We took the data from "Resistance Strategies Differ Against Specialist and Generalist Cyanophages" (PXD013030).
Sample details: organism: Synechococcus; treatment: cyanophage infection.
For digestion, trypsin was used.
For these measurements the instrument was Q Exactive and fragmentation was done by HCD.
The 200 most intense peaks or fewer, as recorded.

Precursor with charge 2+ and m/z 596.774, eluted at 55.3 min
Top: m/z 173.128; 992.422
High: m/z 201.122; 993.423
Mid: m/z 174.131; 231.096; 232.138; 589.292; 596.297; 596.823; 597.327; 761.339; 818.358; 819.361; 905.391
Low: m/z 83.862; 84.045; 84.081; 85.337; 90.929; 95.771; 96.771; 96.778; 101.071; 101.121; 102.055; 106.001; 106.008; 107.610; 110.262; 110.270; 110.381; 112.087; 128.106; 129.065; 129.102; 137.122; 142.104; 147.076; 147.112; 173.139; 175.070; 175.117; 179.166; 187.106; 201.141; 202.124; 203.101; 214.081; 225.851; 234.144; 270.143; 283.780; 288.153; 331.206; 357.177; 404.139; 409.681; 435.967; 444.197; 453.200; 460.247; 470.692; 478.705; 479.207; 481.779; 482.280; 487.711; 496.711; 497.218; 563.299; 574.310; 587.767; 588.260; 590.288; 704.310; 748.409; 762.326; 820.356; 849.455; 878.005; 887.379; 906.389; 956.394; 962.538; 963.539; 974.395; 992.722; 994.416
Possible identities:
1. TVSSGGDEEVGR 99%
Mods: none; Molecular formula: C46H77N15O22; Share of listed intensity explained: 75%; Backbone bonds with an ion: 10 of 11; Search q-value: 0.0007; Observed mass: 1191.533 Da; Peptide ends: one end was not made by the enzyme; Order not fixed by the main ion series: T1-V2
Assignments: [(175.117, "y1"), (232.138, "y2"), (331.206, "y3"), (460.247, "y4"), (589.292, "y5"), (704.310, "y6"), (761.339, "y7"), (818.358, "y8"), (409.681, "y8++"), (905.391, "y9"), (453.200, "y9++"), (992.422, "y10"), (496.711, "y10++"), (201.122, "b2"), (288.153, "b3"), (887.379, "y9-H2O"), (444.197, "y9-H2O++"), (487.711, "y10-H2O++"), (270.143, "b3-H2O"), (357.177, "b4-H2O"), (173.128, "a2"), (587.767, "parent-H2O++"), (588.260, "parent-NH3++"), (147.076, "int. SS-CO"), (175.070, "int. SS"), (187.106, "int. VS"), (84.045, "immonium E-H2O"), (102.055, "immonium E"), (112.087, "immonium R-NH3"), (174.131, "a2 iso1"), (202.124, "b2 iso1"), (819.361, "y8 iso1"), (906.389, "y9 iso1"), (993.423, "y10 iso1")]